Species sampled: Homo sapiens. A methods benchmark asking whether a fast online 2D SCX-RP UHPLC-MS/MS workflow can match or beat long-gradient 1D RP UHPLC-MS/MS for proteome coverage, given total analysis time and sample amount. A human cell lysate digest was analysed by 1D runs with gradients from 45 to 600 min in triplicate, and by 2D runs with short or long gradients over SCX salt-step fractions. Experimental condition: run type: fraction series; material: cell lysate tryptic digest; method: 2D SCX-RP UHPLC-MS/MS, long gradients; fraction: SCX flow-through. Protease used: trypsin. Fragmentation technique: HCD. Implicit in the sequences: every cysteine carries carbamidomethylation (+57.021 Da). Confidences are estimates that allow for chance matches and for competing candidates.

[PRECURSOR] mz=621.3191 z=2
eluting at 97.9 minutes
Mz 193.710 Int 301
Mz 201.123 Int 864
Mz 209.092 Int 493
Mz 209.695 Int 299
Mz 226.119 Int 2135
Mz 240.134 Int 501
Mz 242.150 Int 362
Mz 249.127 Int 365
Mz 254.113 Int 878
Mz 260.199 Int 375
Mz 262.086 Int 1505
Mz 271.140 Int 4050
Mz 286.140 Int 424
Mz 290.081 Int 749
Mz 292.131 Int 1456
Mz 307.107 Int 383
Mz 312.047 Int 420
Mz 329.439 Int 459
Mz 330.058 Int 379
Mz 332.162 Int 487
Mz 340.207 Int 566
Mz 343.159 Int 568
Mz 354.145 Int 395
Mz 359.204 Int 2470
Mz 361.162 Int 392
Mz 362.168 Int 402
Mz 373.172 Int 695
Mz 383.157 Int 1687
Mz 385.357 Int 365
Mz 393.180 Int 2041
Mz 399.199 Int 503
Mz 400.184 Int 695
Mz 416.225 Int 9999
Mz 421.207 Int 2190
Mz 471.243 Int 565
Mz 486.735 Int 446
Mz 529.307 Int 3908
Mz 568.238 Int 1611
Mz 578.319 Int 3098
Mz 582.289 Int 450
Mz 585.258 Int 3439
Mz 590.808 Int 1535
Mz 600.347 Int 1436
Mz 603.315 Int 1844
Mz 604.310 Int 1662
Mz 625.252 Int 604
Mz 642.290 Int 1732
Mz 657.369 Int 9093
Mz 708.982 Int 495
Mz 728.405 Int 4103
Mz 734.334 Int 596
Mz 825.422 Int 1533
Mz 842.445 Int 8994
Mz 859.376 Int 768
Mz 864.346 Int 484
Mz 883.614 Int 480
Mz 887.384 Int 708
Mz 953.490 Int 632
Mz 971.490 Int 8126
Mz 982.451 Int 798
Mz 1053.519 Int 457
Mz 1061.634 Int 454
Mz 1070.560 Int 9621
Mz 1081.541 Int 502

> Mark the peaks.
m/z 359.204: y3 +PSR
m/z 416.225: y4 +G
m/z 529.307: y5 +I
m/z 600.347: y6 +A
m/z 657.369: y7 +G
m/z 728.405: y8 +A
m/z 842.445: y9 +N
m/z 971.490: y10 +E
m/z 1070.560: y11 +V
m/z 271.140: b2 +[Carbamyl]-QV
m/z 400.184: b3 +E
m/z 585.258: b5 +NA
m/z 642.290: b6 +G
m/z 399.199: y4-NH3
m/z 825.422: y9-NH3
m/z 953.490: y10-H2O
m/z 254.113: b2-NH3
m/z 383.157: b3-NH3
m/z 568.238: b5-NH3
m/z 625.252: b6-NH3
m/z 242.150: int. GAI
m/z 343.159: int. VEN

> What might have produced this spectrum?
[Carbamyl]-QVENAGAIGPSR, very strong, 99%

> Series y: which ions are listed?
y3, y4, y5, y6, y7, y8, y9, y10 and y11.

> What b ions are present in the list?
b2, b3, b5 and b6.

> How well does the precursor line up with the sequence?
The theoretical value, m/z 621.3153, yields a relative error of +6.1 ppm.